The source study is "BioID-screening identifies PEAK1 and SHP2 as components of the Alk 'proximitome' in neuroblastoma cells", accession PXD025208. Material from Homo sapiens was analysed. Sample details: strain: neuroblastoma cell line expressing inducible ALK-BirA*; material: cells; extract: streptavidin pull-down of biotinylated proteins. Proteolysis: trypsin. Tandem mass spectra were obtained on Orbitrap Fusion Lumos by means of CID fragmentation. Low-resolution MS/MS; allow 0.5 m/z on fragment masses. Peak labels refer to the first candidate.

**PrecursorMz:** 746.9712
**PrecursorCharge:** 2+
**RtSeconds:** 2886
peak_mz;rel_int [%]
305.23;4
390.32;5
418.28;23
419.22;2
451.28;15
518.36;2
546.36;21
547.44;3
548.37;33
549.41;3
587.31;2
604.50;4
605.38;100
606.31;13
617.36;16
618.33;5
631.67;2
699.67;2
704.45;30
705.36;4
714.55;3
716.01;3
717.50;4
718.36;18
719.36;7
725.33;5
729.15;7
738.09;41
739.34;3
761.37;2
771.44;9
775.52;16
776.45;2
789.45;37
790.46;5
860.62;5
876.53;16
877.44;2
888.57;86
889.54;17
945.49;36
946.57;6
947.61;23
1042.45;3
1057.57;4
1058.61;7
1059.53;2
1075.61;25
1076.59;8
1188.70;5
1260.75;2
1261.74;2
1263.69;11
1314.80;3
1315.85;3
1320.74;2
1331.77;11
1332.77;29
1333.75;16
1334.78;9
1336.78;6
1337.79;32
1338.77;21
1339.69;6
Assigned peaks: 390.32: a1; 418.28: b1; 419.22: b1 13C; 451.28: y1; 518.36: a2; 546.36: b2; 547.44: b2 13C; 548.37: y2; 549.41: y2 13C; 587.31: y3-H2O; 605.38: y3; 606.31: y3 13C; 617.36: b3; 618.33: b3 13C; 704.45: y4; 705.36: y4 13C; 718.36: b4; 719.36: b4 13C; 738.09: prec-H2O++; 771.44: b5-H2O; 775.52: y5; 776.45: y5 13C; 789.45: b5; 790.46: b5 13C; 860.62: a6; 876.53: y6; 877.44: y6 13C; 888.57: b6; 889.54: b6 13C; 945.49: b7; 946.57: b7 13C; 947.61: y7; 1057.57: y8-H2O; 1058.61: y8-NH3; 1059.53: y8-NH3 13C; 1075.61: y8; 1076.59: y8 13C
Candidate sequences:
1. [+304.2071]-LQATAVGPK[+304.2071] - 99%
Modified residues: a TMTpro tag on the N-terminus and a TMTpro tag on K9
Elemental formula: C55[13C]14H119N13[15N]4O18
Calculated mass: 1491.9270 Da
Mass error: +0.6 ppm
Share of listed intensity explained: 76%
Backbone bonds with an ion: 8 of 8
From protein: Amyloid beta precursor protein binding family B member 1 (APBB1, O00213)
Residues: 40-48
Observed mass: 1491.928 Da
Residues the ladder does not order: none